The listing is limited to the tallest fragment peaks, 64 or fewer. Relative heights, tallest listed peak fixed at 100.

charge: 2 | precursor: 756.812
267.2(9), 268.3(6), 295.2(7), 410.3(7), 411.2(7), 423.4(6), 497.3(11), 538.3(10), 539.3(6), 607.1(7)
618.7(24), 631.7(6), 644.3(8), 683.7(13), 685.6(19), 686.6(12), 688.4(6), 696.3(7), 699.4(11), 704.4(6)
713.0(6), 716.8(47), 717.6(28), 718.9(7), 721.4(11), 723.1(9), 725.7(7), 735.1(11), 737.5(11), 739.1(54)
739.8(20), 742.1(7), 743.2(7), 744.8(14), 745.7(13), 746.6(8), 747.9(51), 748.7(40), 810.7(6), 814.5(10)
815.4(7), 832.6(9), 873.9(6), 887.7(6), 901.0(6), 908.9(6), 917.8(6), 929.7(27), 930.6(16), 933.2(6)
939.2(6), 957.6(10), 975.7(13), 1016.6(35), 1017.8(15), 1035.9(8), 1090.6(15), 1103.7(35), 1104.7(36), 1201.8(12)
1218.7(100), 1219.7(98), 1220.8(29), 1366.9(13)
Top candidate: FFDSSDEFDFEK
Confidence in the match: 99%
Modified residues: none
Chemical formula: C70H89N13O25
Monoisotopic mass: 1511.6093 Da
Bond coverage: 9 of 11
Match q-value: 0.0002
Neutral mass: 1511.609 Da
Stretches of unproven order: F10-K12
Fragment matches: 410.3 is b3+, 423.4 is y3+, 497.3 is b4+, 683.7 is y11++, 685.6 is y5+, 699.4 is b6+, 747.9 is p-H2O++, 814.5 is y6+, 815.4 is y6+ isotope, 929.7 is y7+, 930.6 is y7+ isotope, 957.6 is b8-H2O+, 975.7 is b8+, 1016.6 is y8+, 1017.8 is y8+ isotope, 1090.6 is b9+, 1103.7 is y9+, 1201.8 is y10-NH3+, 1218.7 is y10+

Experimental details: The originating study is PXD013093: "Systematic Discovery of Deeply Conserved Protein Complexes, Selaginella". Species: Selaginella moellendorffii. Recorded for this sample: run type: fraction series; material: green tissue; extract: native protein extract, size exclusion chromatography; fraction: SEC fraction 03. Enzyme: trypsin. Instrument: Orbitrap Fusion Lumos. Low-resolution MS/MS; allow 0.5 m/z on fragment masses.